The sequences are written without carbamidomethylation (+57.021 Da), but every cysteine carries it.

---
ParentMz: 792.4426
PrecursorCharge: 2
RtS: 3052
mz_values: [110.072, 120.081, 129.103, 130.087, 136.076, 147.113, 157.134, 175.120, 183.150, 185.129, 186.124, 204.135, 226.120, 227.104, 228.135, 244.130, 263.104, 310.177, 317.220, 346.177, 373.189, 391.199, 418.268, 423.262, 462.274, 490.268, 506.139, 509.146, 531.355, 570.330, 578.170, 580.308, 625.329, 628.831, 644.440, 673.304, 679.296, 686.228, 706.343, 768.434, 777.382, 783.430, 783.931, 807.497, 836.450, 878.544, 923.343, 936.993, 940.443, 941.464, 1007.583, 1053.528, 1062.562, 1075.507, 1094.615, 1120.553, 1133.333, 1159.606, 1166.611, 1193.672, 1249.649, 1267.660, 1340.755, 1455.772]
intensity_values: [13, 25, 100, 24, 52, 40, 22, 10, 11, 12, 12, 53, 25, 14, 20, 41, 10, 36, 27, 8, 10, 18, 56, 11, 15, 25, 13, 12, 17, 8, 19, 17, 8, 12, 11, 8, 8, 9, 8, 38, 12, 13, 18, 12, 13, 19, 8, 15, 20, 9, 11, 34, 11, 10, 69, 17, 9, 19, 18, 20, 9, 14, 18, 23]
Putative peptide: KDFVSEAYLLTLGK [0.50]; KDFVSEAYLITLGK [0.50]
I/L variants: identical fragment masses.
Precursor neutral mass: 1582.871 Da
Assigned peaks for the first candidate: 120.081 (imm. F), 129.103 (y1-H2O), 130.087 (y1-NH3), 136.076 (imm. Y), 147.113 (y1), 186.124 (y2-H2O), 204.135 (y2), 226.120 (b2-H2O), 227.104 (b2-NH3), 244.130 (b2), 263.104 (DF internal), 317.220 (y3), 373.189 (b3-H2O), 391.199 (b3), 418.268 (y4), 462.274 (a4), 490.268 (b4), 531.355 (y5), 625.329 (b11-H2O²⁺), 644.440 (y6), 706.343 (b6), 777.382 (b7), 783.430 (parent-H2O²⁺), 783.931 (parent-NH3²⁺), 807.497 (y7), 878.544 (y8), 940.443 (b8), 1007.583 (y9), 1053.528 (b9), 1094.615 (y10), 1166.611 (b10), 1193.672 (y11), 1249.649 (b11-H2O), 1267.660 (b11), 1340.755 (y12), 1455.772 (y13)

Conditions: The sample was prepared from Homo sapiens. Proteins were proteolysed with trypsin. Tandem mass spectra were obtained by HCD.